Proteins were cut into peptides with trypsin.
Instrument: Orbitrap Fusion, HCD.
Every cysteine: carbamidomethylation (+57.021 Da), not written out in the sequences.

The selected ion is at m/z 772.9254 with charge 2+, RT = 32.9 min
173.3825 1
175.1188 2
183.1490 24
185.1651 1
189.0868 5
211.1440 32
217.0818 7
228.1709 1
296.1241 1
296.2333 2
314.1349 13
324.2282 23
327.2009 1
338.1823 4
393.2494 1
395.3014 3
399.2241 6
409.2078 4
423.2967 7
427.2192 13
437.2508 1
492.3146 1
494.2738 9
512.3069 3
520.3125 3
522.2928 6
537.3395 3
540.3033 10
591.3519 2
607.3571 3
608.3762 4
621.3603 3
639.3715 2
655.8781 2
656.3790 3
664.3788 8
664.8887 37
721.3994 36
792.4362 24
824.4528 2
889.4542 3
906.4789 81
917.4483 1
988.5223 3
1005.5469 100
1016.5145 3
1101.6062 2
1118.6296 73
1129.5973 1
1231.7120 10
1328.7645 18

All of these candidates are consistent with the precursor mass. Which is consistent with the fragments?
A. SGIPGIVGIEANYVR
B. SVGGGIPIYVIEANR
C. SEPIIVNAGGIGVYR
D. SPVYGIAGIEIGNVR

The answer is C, SEPIIVNAGGIGVYR. Matched fragment ions of the b and y series: 2 for A, 1 for B, 20 for C and 1 for D.

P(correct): 0.99
Peaks accounted for: y1 175.12, internal PI-CO 183.15, a2 189.09, internal PI 211.14, b2 217.08, b3-H2O 296.12, b3 314.13, internal PII 324.23, internal IVN 327.20, y2 338.18, a4 399.22, b4-H2O 409.21, internal PIIV 423.30, b4 427.22, y3 437.25, y4 494.27, a5 512.31, b5-H2O 522.29, internal PIIVN 537.34, b5 540.30, y5 607.36, internal PIIVNA 608.38, b6-H2O 621.36, b6 639.37, y13-NH3(2+) 656.38, y6 664.38, y13(2+) 664.89, y7 721.40, y8 792.44, b8 824.45, y9-NH3 889.45, y9 906.48, y10-NH3 988.52, y10 1005.55, y11-NH3 1101.61, y11 1118.63, y12 1231.71, y13 1328.76